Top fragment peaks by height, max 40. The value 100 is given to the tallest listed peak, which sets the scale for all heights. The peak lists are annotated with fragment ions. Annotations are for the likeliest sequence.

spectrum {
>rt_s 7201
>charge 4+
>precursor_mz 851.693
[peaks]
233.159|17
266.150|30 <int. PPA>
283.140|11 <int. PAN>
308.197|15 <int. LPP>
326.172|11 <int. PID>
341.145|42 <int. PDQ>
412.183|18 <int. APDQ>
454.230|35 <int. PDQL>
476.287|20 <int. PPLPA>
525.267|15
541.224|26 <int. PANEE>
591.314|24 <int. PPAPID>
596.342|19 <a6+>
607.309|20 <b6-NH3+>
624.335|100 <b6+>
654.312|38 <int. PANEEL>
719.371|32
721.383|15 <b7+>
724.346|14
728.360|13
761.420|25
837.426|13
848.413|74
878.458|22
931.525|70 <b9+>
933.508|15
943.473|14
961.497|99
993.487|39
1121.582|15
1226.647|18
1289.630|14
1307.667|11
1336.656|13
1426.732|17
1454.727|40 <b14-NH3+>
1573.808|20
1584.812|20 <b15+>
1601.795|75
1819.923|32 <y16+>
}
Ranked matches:
1. VAPDQLPPLPANEELPPAPIDSSIDKWFFIS (prob. 0.60)

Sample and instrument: The sample was prepared from Sordaria macrospora. Recorded for this sample: strain: R19027 (wild type); genotype: wild type; genome: PRJNA391581; material: mycelium; time: 7 days; medium: BMM liquid medium; method: trypsin digestion, pH 8. Proteins were cut into peptides with trypsin.